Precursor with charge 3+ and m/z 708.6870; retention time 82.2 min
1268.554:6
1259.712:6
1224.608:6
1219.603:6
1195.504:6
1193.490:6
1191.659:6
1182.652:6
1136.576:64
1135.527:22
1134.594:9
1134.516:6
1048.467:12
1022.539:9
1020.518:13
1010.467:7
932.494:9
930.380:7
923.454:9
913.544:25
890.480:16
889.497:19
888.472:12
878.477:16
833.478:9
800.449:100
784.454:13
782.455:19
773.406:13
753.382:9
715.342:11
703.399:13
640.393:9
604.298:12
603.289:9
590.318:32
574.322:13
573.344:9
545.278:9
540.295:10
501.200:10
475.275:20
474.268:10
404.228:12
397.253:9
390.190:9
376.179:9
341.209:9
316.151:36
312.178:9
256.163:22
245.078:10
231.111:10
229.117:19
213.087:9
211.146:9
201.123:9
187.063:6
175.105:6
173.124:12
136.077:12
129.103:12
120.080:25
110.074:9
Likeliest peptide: GVVEFDGENTYLPLTIDGGK (very likely)
Modified residues: none | Elemental formula: C95H146N22O33 | Calculated monoisotopic mass: 2123.0423 Da | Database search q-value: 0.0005
Marked peaks: 120.080 -> imm F, 129.103 -> a2+, 136.077 -> imm Y, 256.163 -> b3+, 376.179 -> y4+, 590.318 -> y6+, 703.399 -> y7+, 782.455 -> y8-H2O+, 800.449 -> y8+, 913.544 -> y9+, 930.380 -> b9-NH3+, 1048.467 -> b10+, 1193.490 -> b11-H2O+

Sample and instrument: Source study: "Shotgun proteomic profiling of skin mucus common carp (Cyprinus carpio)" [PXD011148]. The sample was prepared from Cyprinus carpio. Experimental condition: material: skin mucus; treatment: non-exposed control; group: non-exposed control. Protease: trypsin. Which instrument? TripleTOF 5600.